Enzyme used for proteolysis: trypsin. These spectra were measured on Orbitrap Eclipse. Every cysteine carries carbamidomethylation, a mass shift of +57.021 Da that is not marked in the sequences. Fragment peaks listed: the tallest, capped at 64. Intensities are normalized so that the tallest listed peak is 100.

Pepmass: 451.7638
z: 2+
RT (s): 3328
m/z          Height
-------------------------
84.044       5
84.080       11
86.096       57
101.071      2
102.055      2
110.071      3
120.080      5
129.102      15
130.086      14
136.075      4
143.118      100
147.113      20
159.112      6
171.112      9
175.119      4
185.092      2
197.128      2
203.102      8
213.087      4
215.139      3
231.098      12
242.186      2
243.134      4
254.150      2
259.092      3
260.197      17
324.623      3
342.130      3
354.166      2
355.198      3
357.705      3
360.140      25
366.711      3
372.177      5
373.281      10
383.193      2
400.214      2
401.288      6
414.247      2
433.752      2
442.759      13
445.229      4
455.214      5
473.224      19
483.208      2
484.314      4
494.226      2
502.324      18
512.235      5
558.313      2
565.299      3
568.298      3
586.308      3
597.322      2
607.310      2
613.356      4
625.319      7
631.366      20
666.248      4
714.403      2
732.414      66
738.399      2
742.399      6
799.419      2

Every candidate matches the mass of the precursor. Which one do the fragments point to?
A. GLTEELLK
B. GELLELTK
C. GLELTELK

Best fit: A

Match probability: 99%
Matched peaks: a2 at 143.12, y6 at 732.41, Imm-L/I at 86.10, internal-TEE at 360.14, y1 at 147.11, y5 at 631.37, internal-LTEE at 473.22, y4 at 502.32, y2 at 260.20, y1-H2O at 129.10, y1-NH3 at 130.09, parent-H2O^2 at 442.76, internal-TE at 231.10, Imm-K-NH3 at 84.08, y3 at 373.28, b2 at 171.11, internal-TE-CO at 203.10, b6-H2O at 625.32, b5-H2O at 512.24, internal-EEL at 372.18, Imm-E-H2O at 84.04, y5-H2O at 613.36, internal-TE-H2O at 213.09, y4-H2O at 484.31, internal-EL at 243.13, internal-EE at 259.09, internal-LT at 215.14, internal-TEE-H2O at 342.13, y6^2 at 366.71, y6-H2O^2 at 357.71, y6-H2O at 714.40, y7-H2O^2 at 414.25, y2-H2O at 242.19, b7-H2O at 738.40, b4-H2O at 383.19, internal-EEL-H2O at 354.17, Imm-E at 102.06, internal-LT-H2O at 197.13, b3-H2O at 254.15